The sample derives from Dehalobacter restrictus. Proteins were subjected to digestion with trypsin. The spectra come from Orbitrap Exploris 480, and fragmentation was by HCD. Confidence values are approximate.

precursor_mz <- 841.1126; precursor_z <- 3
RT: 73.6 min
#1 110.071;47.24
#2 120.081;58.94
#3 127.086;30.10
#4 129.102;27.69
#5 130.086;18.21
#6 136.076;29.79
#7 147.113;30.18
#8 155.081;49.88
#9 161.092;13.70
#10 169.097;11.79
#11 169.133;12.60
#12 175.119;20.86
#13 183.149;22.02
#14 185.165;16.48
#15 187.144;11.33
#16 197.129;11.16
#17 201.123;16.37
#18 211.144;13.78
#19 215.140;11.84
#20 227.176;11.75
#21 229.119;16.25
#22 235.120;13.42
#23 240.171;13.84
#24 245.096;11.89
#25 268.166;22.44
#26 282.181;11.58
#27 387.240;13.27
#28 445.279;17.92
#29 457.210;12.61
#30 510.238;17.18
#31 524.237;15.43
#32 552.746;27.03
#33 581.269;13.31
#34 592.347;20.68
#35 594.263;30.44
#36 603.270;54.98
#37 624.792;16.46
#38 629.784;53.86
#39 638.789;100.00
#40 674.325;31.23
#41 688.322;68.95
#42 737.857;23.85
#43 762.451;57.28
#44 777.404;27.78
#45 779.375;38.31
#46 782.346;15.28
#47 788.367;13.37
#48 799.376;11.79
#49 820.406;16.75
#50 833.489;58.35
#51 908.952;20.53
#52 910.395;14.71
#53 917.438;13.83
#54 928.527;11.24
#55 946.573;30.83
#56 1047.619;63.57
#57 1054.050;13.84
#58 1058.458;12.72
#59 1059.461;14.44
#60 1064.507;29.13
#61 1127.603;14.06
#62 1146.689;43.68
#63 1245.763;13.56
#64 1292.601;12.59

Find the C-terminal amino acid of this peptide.
Lysine (K)

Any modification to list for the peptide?
No, none.

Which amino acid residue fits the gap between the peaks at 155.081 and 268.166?
The gap is 113.085, which matches leucine or isoleucine (L/I), residue mass 113.084.

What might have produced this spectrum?
GPIFHDDQHGTAVVTLAGLFNALK
Est. probability: 99%

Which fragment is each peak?
638.79	b12++
688.32	b13++
1047.62	y10
120.08	F immonium
833.49	y8
762.45	y7
603.27	b11++
629.78	b12-H2O++
155.08	b2
110.07	H immonium
1146.69	y11
779.38	b15-H2O++
946.57	y9
594.26	b11-H2O++
147.11	y1
127.09	a2
129.10	y1-H2O
552.75	b10++
737.86	b14++
268.17	b3
183.15	int PI-CO
592.35	y5
908.95	b18++
130.09	y1-NH3
445.28	y4
201.12	int VT
524.24	b9++
782.35	b7
240.17	a3
1054.05	y20++
211.14	int PI
1245.76	y12
215.14	int TL
187.14	int TL-CO
197.13	int TL-H2O

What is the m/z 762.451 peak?
The peak at m/z 762.451 is assigned to y7, which represents the last 7 residues (GLFNALK), charge 1+.